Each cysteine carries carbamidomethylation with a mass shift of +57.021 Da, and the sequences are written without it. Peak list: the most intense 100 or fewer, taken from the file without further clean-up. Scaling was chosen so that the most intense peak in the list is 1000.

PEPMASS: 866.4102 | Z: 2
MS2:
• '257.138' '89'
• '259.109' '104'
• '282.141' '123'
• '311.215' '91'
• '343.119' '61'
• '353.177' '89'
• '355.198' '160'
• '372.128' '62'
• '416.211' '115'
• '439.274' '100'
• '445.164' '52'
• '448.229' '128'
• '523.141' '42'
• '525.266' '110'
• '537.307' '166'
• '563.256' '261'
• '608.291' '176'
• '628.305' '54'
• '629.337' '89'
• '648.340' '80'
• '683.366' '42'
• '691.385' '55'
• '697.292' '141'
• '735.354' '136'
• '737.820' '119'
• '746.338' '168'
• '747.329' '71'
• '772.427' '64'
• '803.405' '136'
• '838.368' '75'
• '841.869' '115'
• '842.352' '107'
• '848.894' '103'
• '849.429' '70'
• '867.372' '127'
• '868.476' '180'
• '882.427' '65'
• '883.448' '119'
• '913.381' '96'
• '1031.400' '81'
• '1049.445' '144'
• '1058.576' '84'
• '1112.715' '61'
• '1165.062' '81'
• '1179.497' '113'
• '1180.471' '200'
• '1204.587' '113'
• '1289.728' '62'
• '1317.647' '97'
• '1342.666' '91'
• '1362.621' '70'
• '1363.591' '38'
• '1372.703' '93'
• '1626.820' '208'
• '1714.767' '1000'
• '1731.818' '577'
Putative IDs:
  QIQALEHAYDDLCR: 90%
Calculated mass: 1730.8046 Da; Precursor error: +0.7 ppm; Matched intensity: 11%; Cleavages seen: 3 of 13; Protein: Ubiquitin-like modifier-activating enzyme ATG7 (Atg7, Q9D906); Protein's organism: Mus musculus; Neutral mass: 1730.806 Da
Assignments:
353.177 → b3-NH3
448.229 → y3
563.256 → y4
683.366 → b6
803.405 → b7-NH3
1049.445 → y8

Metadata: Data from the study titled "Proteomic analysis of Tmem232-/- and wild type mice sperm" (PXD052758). The origin of the sample is Mus musculus. Recorded for this sample: material: sperm from caudal epididymis; time: 8 weeks old; multiplexed genotypes: Tmem232 knockout and wild type. The proteins underwent trypsin digestion. Acquisition was done on timsTOF Pro. These are deconvoluted peaks, so an ion of higher charge, the precursor included, can appear at its 1+ m/z.